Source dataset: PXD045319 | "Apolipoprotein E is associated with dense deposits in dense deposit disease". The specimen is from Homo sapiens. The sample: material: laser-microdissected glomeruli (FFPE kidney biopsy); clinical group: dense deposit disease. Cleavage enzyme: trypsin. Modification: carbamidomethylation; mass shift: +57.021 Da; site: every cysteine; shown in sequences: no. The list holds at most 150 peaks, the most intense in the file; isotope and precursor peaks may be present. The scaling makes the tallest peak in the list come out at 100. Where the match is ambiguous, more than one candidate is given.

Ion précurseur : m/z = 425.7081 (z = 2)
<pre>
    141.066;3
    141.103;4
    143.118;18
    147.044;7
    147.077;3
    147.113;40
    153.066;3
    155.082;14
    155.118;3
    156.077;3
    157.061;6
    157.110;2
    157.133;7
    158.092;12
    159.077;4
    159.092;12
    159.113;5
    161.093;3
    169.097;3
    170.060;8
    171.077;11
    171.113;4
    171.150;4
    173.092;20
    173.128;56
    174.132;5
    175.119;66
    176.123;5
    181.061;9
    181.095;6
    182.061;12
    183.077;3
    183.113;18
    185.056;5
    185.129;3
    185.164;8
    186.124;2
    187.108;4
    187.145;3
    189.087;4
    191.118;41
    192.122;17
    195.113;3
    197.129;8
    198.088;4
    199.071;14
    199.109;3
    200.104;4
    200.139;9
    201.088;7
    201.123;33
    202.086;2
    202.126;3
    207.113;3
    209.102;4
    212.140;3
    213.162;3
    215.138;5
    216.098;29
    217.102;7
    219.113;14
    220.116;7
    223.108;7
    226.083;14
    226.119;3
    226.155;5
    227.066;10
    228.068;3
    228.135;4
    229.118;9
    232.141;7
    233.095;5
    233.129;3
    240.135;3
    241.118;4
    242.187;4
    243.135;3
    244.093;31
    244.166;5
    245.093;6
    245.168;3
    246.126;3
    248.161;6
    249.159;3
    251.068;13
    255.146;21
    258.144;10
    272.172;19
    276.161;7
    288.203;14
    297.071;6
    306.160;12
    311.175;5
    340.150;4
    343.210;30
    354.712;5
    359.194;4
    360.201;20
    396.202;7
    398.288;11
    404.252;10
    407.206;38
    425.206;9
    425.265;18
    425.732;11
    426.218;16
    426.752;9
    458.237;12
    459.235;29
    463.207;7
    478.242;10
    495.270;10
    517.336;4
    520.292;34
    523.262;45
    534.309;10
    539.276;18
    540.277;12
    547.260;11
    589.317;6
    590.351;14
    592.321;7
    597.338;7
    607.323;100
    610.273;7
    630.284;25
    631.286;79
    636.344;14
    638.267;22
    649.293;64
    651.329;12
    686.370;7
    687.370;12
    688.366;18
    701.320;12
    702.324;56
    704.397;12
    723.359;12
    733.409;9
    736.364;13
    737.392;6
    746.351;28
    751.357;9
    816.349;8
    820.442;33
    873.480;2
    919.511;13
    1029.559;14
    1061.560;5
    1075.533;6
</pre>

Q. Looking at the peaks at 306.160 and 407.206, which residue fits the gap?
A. The interval measures 101.046 and matches threonine (T), residue mass 101.048.

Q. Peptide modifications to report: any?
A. No modifications to list.

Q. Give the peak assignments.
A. {"175.119": "y1", "306.160": "y2", "407.206": "y3", "520.292": "y4", "607.323": "y5", "736.364": "y6", "244.093": "b2", "157.110": "y1-H2O", "158.092": "y1-NH3", "589.317": "y5-H2O", "226.083": "b2-H2O", "227.066": "b2-NH3", "216.098": "a2", "176.123": "y1 isotope", "217.102": "a2 isotope", "228.068": "b2-NH3 isotope"}

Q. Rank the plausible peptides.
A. NESLTMR
Estimated confidence: 99%
Runners-up: none

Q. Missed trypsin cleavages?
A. No missed cleavages.

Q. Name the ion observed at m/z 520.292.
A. m/z 520.292 is identified as y4, representing the last 4 residues (LTMR), charge 1+.